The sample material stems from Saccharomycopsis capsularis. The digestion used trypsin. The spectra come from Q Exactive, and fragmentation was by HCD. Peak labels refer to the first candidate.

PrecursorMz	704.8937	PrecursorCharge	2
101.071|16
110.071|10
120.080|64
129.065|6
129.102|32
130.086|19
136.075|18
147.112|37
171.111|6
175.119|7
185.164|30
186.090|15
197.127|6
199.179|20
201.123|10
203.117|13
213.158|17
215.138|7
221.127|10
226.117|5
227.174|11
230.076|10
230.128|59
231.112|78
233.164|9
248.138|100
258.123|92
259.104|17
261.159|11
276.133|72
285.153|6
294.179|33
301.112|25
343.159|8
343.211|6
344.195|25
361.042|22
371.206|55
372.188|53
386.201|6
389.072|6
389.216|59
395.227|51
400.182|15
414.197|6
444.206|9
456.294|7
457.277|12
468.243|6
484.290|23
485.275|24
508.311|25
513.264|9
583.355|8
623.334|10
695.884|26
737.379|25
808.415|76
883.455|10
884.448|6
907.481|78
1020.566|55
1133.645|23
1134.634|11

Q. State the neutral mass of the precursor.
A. 1407.773 Da, obtained as 2 × (m/z − 1.00728).

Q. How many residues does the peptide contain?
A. 12 amino acid residues.

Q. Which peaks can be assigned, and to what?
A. y1 = 147.112, y2 = 294.179, y3 = 395.227, y4 = 508.311, y5 = 623.334, y6 = 737.379, y7 = 808.415, y8 = 907.481, y9 = 1020.566, y10 = 1133.645, b2 = 276.133, b3 = 389.216, y1-H2O = 129.102, y1-NH3 = 130.086, b2-H2O = 258.123, b2-NH3 = 259.104, b3-H2O = 371.206, b3-NH3 = 372.188, b4-H2O = 484.290, b4-NH3 = 485.275, b5-H2O = 583.355, b8-H2O = 883.455, b8-NH3 = 884.448, a1 = 101.071, a2 = 248.138, prec-H2O 2+ = 695.884, VA internal = 171.111, IV-CO internal = 185.164, IT-H2O internal = 197.127, II-CO internal = 199.179, IV internal = 213.158, IT internal = 215.138, II internal = 227.174, ND internal = 230.076, FI-CO internal = 233.164, FI internal = 261.159, VAN internal = 285.153, AND internal = 301.112, NDI internal = 343.159, VAND internal = 400.182, ANDI internal = 414.197, NDIT internal = 444.206, imm F = 120.080

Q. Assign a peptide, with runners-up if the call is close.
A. QFIIVANDITFK
Estimated confidence: 99%

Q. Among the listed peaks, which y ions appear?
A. y1, y2, y3, y4, y5, y6, y7, y8, y9 and y10.

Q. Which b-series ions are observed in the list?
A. b2 and b3.